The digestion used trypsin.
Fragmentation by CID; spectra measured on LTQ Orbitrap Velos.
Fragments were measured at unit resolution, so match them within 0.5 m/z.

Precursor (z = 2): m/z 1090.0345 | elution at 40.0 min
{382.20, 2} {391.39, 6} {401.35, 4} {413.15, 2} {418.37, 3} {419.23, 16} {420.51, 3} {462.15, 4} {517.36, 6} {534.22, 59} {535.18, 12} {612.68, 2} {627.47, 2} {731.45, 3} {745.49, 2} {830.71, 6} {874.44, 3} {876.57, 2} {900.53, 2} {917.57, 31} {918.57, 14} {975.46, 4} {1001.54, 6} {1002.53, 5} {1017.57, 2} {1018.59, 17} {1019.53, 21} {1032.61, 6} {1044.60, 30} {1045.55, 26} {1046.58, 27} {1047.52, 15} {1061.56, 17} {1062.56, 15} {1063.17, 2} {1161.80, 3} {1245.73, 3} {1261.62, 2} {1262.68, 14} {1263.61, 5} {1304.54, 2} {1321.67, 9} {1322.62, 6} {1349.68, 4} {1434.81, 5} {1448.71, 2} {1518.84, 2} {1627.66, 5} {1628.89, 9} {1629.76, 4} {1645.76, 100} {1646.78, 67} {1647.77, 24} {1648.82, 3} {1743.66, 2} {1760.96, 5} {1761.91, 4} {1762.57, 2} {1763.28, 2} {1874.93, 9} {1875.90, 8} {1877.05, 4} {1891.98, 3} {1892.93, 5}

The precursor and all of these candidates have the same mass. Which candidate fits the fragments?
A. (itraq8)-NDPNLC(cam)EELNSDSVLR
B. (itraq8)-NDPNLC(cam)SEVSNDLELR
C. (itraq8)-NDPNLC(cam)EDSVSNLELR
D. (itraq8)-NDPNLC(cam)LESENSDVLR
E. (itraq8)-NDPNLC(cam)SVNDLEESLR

(itraq8)-NDPNLC(cam)EDSVSNLELR, listed as C. In terms of matched b and y ions, the counts are 11 for A, 11 for B, 18 for C, 10 for D and 11 for E.

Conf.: 0.99
Peak identities:
a1 391.39
b1 419.23
b2-NH3 517.36
b2 534.22
b2 isotope 535.18
y5-NH3 627.47
y6 731.45
b4 745.49
y8-NH3 900.53
y8 917.57
y8 isotope 918.57
b6-NH3 1001.54
b6 1018.59
y9 1032.61
y10 1161.80
b8-NH3 1245.73
b8 1262.68
b8 isotope 1263.61
y11-NH3 1304.54
y11 1321.67
y11 isotope 1322.62
b9 1349.68
y12 1434.81
b10 1448.71
b11-NH3 1518.84
y14-NH3 1628.89
y14-NH3 isotope 1629.76
y14 1645.76
y14 isotope 1646.78
y15 1760.96
y15 isotope 1761.91
b14-NH3 1874.93
b14-NH3 isotope 1875.90
b14 1891.98